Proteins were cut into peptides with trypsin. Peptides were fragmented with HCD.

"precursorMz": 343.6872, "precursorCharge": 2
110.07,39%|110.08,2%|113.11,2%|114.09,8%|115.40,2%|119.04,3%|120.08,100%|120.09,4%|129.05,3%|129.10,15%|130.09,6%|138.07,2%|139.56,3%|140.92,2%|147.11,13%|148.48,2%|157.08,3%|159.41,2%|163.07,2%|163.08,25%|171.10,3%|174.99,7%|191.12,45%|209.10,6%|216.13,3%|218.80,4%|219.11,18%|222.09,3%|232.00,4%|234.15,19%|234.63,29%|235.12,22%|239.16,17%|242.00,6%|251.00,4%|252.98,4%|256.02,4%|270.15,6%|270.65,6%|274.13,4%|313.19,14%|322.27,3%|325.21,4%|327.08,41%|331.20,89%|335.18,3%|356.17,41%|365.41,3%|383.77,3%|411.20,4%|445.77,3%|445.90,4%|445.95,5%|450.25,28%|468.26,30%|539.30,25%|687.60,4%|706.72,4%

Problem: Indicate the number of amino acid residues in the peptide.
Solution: Residues: 6.

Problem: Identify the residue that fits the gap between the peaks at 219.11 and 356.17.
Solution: The spacing comes out at 137.06. That corresponds to histidine (H), residue mass 137.06.

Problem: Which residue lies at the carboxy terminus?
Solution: That is lysine (K).

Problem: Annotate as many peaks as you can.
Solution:
| m/z | ion |
|---|---|
| 147.11 | y1 |
| 234.15 | y2 |
| 331.20 | y3 |
| 468.26 | y4 |
| 234.63 | y4++ |
| 539.30 | y5 |
| 270.15 | y5++ |
| 219.11 | b2 |
| 356.17 | b3 |
| 129.10 | y1-H2O |
| 130.09 | y1-NH3 |
| 216.13 | y2-H2O |
| 313.19 | y3-H2O |
| 450.25 | y4-H2O |
| 191.12 | a2 |
| 335.18 | p-NH3++ |
| 209.10 | internal AH |
| 235.12 | internal HP |
| 110.07 | Imm-H |
| 120.08 | Imm-F |

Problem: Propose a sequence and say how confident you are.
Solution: FAHPSK
Confidence: secure

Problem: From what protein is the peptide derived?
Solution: Muscleblind-like protein 1 (MBNL1, Q9NR56), residues 36 to 41.